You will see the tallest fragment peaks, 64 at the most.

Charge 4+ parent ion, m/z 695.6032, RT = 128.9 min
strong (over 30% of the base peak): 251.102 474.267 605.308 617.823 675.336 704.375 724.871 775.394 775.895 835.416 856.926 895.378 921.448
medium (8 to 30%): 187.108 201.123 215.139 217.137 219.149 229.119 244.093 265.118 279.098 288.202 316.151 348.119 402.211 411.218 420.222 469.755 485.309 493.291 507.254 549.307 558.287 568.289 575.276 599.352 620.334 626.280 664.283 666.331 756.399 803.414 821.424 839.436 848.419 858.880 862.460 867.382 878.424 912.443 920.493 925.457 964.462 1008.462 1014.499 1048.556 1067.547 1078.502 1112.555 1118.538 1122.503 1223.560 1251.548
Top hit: KNHIGTTSVEYTVDVTREEISTGSR
Match confidence: very high
Not ruled out: -
Error: +1.9 ppm | Intensity explained: 56% | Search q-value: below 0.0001 | Protein: Cytosolic long-chain acyl-CoA thioester hydrolase family protein (CT0744, Q8KEE5) | Species: Chlorobaculum tepidum | Measured neutral mass: 2778.384 Da | Order taken from the database: K1-I4, G5-T7, T16-R17, T22-R25
Annotated peaks: [(856.926, "y15(2+)"), (775.895, "y14(2+) 13C"), (921.448, "y16(2+)"), (775.394, "y14(2+)"), (675.336, "y12(2+)"), (724.871, "y13(2+)"), (617.823, "y11(2+)"), (420.222, "y4"), (839.436, "b8"), (912.443, "y16-H2O(2+)"), (1067.547, "b10"), (821.424, "b8-H2O"), (411.218, "b8-H2O(2+)"), (507.254, "y5"), (201.123, "int TV"), (620.334, "y6"), (920.493, "b9-H2O"), (187.108, "int SV"), (666.331, "b12(2+)"), (265.118, "int YT"), (1014.499, "y18(2+)"), (402.211, "y4-H2O"), (493.291, "b4"), (848.419, "y15-NH3(2+)"), (316.151, "int SVE"), (229.119, "int VE"), (878.424, "y8"), (568.289, "y10(2+)"), (469.755, "b9(2+)"), (1118.538, "y10-NH3")]

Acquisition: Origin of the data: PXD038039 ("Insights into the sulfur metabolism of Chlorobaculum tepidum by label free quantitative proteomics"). The sample derives from Chlorobaculum tepidum TLS. Experimental condition: material: whole cell lysate; time: 20 hours post incubation. The proteins were cleaved with trypsin. MS2 fragmentation method: HCD.